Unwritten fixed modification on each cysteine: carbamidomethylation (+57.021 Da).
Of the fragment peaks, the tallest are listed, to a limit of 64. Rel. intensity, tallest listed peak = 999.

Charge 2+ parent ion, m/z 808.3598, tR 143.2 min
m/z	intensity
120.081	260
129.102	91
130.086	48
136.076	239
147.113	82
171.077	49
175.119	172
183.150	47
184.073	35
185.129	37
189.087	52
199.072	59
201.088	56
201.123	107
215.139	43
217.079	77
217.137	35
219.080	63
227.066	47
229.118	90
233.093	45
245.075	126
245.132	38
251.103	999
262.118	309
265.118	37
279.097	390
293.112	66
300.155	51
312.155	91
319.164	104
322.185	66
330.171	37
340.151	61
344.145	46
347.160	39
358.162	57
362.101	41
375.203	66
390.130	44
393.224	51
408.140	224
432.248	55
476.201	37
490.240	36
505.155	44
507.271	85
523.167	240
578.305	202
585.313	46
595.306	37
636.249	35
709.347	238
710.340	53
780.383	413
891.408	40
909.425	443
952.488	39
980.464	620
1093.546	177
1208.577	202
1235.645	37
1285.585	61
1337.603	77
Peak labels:
mz,ion
175.119,y1 +R
322.185,y2 +F
393.224,y3 +A
507.271,y4 +N
578.305,y5 +A
709.347,y6 +M
780.383,y7 +A
909.425,y8 +E
980.464,y9 +A
1093.546,y10 +L
1208.577,y11 +D
1337.603,y12 +E
279.097,b2 +DY
408.140,b3 +E
523.167,b4 +D
636.249,b5 +L
490.240,y4-NH3
891.408,y8-H2O
390.130,b3-H2O
505.155,b4-H2O
251.103,a2
185.129,internal-LA
201.088,internal-AE
201.123,internal-DL-CO
227.066,internal-ED-H2O
229.118,internal-DL
245.075,internal-ED
265.118,internal-YE-CO
293.112,internal-YE
300.155,internal-DLA
340.151,internal-EDL-H2O
358.162,internal-EDL
120.081,immonium F
136.076,immonium Y
Peptide call: DYEDLAEAMANAFR
Confidence in the match: 99%
Calculated mass: 1614.6984 Da
Error: +4.1 ppm
Intensity explained: 76%
Bonds covered: 12 of 13
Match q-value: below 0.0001
From protein: V-type proton ATPase catalytic subunit A (vha-13, Q9XW92)
Residues: 589-602
Protein's organism: Caenorhabditis elegans
Precursor neutral mass: 1614.705 Da
Order not fixed by the main ion series: D1-Y2

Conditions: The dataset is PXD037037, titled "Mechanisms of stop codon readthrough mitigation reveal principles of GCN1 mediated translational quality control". Species listed for the study: Caenorhabditis elegans and Homo sapiens. The digesting enzyme was trypsin. MS instrument: Q Exactive HF | fragmentation: HCD.